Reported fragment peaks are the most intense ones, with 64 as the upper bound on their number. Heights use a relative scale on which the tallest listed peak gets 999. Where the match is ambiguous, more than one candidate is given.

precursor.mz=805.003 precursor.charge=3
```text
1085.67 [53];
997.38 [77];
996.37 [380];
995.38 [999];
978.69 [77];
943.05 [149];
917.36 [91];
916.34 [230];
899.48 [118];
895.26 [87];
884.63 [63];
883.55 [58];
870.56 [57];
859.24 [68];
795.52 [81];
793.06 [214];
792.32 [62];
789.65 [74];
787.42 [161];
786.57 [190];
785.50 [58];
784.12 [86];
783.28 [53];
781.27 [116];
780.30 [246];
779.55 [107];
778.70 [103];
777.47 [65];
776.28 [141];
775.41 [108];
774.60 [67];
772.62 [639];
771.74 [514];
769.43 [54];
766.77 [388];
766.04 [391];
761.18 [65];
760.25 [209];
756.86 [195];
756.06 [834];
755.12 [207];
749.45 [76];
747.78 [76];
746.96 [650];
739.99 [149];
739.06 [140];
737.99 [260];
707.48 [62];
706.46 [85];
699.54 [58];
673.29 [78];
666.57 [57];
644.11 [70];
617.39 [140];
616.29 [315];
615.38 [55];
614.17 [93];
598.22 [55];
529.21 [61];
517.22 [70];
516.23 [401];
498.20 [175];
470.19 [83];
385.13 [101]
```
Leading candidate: EEQAASPVAEDVGDVGVSS(+79.97)DDEK (possible); else EEQAASPVAEDVGDVGVS(+79.97)SDDEK (unlikely)
The doubt is over which residue is modified.
Fragment assignments for the first candidate: y5 673.29; y6 +S 760.25; y7 +V 859.24; y8 +G 916.34; y14 2+ 766.04; y17 2+ +PVA 899.48; y18 2+ +S 943.05; y19 2+ +A 978.69; b5 529.21; b6 +S 616.29; b9 +PVA 883.55; b12 2+ +EDV 614.17; b15 2+ +GDV 749.45; b6-H2O 598.22; b10-NH3 995.38; precursor-H3PO4 3+ 772.62; b6 iso1 617.39; y6 iso1 761.18; b10-NH3 iso1 996.37

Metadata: Species sampled: Mus musculus. The proteins were cleaved with trypsin. MS2 spectra: CID, acquired on LTQ Orbitrap Elite. Fragment tolerance: 0.5 m/z.